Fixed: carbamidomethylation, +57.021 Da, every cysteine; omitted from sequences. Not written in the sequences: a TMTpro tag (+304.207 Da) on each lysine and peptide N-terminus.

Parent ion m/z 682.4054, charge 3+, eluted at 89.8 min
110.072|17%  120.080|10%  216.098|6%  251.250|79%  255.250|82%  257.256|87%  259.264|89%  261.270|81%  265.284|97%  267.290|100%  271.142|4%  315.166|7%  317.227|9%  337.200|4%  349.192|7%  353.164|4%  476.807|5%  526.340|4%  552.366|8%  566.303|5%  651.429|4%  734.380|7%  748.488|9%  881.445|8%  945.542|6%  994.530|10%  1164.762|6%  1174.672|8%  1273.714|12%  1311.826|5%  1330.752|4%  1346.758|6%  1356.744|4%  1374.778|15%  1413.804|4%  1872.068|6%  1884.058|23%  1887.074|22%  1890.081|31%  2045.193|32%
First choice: KSQVLFSVSQSAR
Match probability: 0.90
Chemical formula: C78[13C]14H155N21[15N]4O26 | Monoisotopic mass: 2044.1926 Da | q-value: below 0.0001 | Measured neutral mass: 2044.194 Da
Matched peaks: 120.080 immonium F; 476.807 b3++; 526.340 b4++; 734.380 y7+; 881.445 y8+; 994.530 y9+; 1164.762 b5+; 1311.826 b6+; 2045.193 p+

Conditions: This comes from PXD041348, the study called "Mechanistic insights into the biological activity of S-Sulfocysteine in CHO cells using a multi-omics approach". Taxon: Cricetulus griseus. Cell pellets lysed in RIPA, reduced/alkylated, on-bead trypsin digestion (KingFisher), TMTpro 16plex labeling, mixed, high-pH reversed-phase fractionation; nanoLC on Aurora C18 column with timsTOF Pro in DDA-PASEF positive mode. The sample: run type: fraction series; strain: CHO-K1 GS; material: cells; extract: tryptic peptides, high pH reversed-phase fraction; fraction: fraction 4. For digestion, trypsin was used. Analysis was carried out on timsTOF Pro.